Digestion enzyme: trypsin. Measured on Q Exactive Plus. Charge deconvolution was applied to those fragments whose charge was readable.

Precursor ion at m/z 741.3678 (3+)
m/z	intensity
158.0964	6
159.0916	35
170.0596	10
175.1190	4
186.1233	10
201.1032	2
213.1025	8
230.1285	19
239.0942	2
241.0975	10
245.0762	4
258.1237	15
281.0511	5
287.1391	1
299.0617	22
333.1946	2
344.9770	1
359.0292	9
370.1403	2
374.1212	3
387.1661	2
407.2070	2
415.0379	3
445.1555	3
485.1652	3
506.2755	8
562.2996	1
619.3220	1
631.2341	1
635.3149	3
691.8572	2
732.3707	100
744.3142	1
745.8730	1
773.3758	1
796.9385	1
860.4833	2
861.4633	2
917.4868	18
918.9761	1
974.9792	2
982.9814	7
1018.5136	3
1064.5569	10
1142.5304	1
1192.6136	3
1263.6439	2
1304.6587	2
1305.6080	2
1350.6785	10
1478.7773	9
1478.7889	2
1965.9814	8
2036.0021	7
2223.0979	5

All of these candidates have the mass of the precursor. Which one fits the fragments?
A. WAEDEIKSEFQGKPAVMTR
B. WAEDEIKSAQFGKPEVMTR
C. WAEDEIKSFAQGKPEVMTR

It's B: WAEDEIKSAQFGKPEVMTR.

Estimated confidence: secure, 99%
Peaks accounted for:
732.3707 → y6
159.0916 → W immonium
230.1285 → a2
917.4868 → y8
258.1237 → b2
1064.5569 → y9
1350.6785 → y12
186.1233 → internal-GK
1478.7773 → y13
506.2755 → y4
982.9814 → y17^2
2036.0021 → y18
245.0762 → internal-ED
175.1190 → y1
374.1212 → internal-EDE
635.3149 → y5
445.1555 → internal-AEDE
1018.5136 → y18^2
1192.6136 → y10
1263.6439 → y11
387.1661 → b3
333.1946 → internal-FGK
407.2070 → y3
1305.6080 → b11
744.3142 → b6
631.2341 → b5
745.8730 → b13^2